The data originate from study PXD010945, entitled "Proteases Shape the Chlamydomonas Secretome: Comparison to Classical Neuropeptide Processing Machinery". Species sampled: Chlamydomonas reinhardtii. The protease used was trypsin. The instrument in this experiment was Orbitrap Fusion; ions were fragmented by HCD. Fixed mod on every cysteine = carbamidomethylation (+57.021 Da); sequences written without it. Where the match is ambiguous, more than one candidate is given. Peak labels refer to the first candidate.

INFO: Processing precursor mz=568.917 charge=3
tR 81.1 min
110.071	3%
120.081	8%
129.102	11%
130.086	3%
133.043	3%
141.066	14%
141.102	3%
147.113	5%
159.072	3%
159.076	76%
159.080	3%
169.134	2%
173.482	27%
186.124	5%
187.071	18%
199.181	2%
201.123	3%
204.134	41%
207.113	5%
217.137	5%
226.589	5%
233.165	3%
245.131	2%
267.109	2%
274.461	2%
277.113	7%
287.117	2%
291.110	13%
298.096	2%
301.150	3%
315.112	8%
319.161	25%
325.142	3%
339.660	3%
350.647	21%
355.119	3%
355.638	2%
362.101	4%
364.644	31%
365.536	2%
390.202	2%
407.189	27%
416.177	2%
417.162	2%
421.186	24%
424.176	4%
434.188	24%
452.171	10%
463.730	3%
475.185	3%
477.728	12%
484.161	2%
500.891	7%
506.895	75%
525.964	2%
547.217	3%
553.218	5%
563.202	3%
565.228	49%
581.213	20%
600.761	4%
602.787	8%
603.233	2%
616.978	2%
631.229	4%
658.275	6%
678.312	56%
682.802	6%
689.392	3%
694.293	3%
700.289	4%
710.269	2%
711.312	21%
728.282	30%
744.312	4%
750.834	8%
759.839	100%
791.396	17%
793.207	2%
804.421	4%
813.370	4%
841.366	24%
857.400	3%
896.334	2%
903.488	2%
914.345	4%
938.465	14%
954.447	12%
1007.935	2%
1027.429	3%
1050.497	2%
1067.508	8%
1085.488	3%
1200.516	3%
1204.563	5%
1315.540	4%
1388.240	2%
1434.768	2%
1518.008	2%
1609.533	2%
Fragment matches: 110.071 is H immonium; 120.081 is F immonium; 129.102 is y1-H2O+; 130.086 is y1-NH3+; 133.043 is C(cam) immonium; 147.113 is y1+; 159.076 is a2+; 186.124 is y2-H2O+; 187.071 is b2+; 204.134 is y2+; 217.137 is internal-LM-CO; 245.131 is internal-LM; 267.109 is internal-HE; 298.096 is internal-CH; 301.150 is y3-H2O+; 315.112 is internal-PGC; 319.161 is y3+; 339.660 is y6++; 355.119 is internal-GCH; 362.101 is internal-MDD; 390.202 is internal-EFL; 416.177 is y4-H2O+; 417.162 is y4-NH3+; 434.188 is y4+; 452.171 is internal-PGCH; 475.185 is internal-LMDD; 484.161 is internal-GCHE; 506.895 is y13+++; 547.217 is y5-H2O+; 565.228 is y5+; 581.213 is internal-PGCHE; 602.787 is y10++; 678.312 is y6+; 682.802 is y11++; 711.312 is y12++; 728.282 is internal-PGCHEF; 750.834 is y13-H2O++; 759.839 is y13++; 791.396 is y7+; 896.334 is b8-H2O+; 914.345 is b8+; 938.465 is y8+; 1027.429 is b9+; 1067.508 is y9+; 1204.563 is y10+
Best match: DAPGCHEFLLMDDGK [99%]
Modified residues: only the fixed ones | Calculated monoisotopic mass: 1703.7283 Da | Bond coverage: 13 of 14 | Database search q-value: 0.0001 | Order taken from the database: D1-A2